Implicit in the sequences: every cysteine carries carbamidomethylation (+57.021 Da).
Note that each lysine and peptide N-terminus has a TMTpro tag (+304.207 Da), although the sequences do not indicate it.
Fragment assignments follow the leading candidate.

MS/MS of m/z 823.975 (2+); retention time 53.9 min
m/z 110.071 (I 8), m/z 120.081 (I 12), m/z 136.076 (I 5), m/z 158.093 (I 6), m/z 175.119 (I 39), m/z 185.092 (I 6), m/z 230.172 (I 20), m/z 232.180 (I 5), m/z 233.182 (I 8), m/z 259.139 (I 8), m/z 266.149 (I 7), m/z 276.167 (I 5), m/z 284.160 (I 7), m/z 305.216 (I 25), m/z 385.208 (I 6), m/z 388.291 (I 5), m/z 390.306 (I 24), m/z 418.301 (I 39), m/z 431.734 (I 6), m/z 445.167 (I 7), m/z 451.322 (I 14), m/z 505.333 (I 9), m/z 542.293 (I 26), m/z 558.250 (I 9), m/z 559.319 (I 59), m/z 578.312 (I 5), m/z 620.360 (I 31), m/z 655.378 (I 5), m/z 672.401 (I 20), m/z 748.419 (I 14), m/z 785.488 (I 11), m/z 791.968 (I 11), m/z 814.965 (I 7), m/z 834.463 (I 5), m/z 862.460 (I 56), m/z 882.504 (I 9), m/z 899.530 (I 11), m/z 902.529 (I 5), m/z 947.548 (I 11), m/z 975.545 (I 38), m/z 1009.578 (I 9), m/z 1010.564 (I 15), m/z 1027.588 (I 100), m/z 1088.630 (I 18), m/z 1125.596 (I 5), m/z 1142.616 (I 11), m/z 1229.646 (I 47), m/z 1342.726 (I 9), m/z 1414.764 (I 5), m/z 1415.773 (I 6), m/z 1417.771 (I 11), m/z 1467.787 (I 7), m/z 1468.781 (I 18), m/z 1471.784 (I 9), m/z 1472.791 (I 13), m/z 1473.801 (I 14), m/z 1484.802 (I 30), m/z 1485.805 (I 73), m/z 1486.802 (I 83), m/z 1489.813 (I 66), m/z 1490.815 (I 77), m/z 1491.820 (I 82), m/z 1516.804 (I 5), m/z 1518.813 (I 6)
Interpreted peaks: 175.119: y1 +R, 276.167: y2 +T, 559.319: y5 +PSV, 672.401: y6 +I, 785.488: y7 +I, 899.530: y8 +N, 1027.588: y9 +Q, 1142.616: y10 +D, 1229.646: y11 +S, 418.301: b1 +I, 505.333: b2 +S, 620.360: b3 +D, 748.419: b4 +Q, 862.460: b5 +N, 975.545: b6 +I, 1088.630: b7 +I, 158.093: y1-NH3, 259.139: y2-NH3, 542.293: y5-NH3, 655.378: y6-NH3, 882.504: y8-NH3, 1009.578: y9-H2O, 1010.564: y9-NH3, 1125.596: y10-NH3, 390.306: a1, 834.463: a5, 947.548: a6, 814.965: parent-H2O^2, 185.092: internal PS, 266.149: internal PSV-H2O, 284.160: internal PSV, 385.208: internal PSVT, 445.167: internal SDQN, 305.216: tag ion
Top hit: ISDQNIIPSVTR
Estimated confidence: 99%
PTMs: only the fixed ones; Formula: C65[13C]7H124N18[15N]2O23; Monoisotopic mass: 1645.9324 Da; Bond coverage: 9 of 11; Source protein: GRB10-interacting GYF protein 2 (GIGYF2, Q6Y7W6); Protein positions: 670-681; Protein's organism: Homo sapiens; Measured neutral mass: 1645.935 Da; Order not fixed by the main ion series: P8-V10

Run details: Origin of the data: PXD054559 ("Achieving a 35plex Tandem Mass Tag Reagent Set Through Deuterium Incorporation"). The biological material was derived from Homo sapiens. The sample: material: cells. Enzymatic digestion was performed using trypsin. MS/MS fragmentation: HCD.